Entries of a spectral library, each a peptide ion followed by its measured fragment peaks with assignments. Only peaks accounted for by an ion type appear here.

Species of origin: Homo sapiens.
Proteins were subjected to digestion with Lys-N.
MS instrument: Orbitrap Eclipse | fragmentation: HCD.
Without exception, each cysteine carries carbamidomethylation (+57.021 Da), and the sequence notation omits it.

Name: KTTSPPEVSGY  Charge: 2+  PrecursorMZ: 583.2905
(136.075,500) imm(Y)|(145.061,69) internal SG|
(182.081,999) y1|(185.091,59) internal SP|
(195.112,83) internal PP|(199.108,63) internal PE-CO|
(212.139,80) b2-H2O|(227.103,86) internal PE|
(239.103,537) y2|(324.156,100) internal PPE|
(326.134,162) y3|(400.219,89) b4-H2O|
(418.232,157) b4|(423.223,121) internal PPEV|
(510.258,125) internal PPEVS|(515.279,134) b5|
(651.303,103) y6|(723.372,74) b7-H2O|
(741.375,564) b7|(748.349,488) y7|
(822.436,100) b8-H2O|(840.444,309) b8|
(927.479,188) b9|(984.499,193) b10
Certainty: 0.99

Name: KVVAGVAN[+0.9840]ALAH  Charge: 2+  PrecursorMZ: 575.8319
(156.077,999) y1|(200.175,103) a2|
(209.102,58) y2-H2O|(210.161,91) b2-H2O|
(211.144,113) b2-NH3|(227.114,356) y2|
(228.135,102) internal VAG|(228.171,125) b2|
(299.244,86) a3|(309.231,87) b3-H2O|
(327.239,102) b3|(340.197,166) y3|
(370.280,57) a4|(398.279,70) b4|
(411.235,143) y4|(455.301,72) b5|
(526.264,294) y5|(554.362,112) b6|
(567.318,53) p-NH3++|(597.299,297) y6|
(625.406,57) b7|(696.371,83) y7|
(740.437,54) b8|(753.387,432) y8|
(811.468,117) b9|(824.425,518) y9|
(923.493,634) y10|(1022.565,158) y11
Certainty: 0.99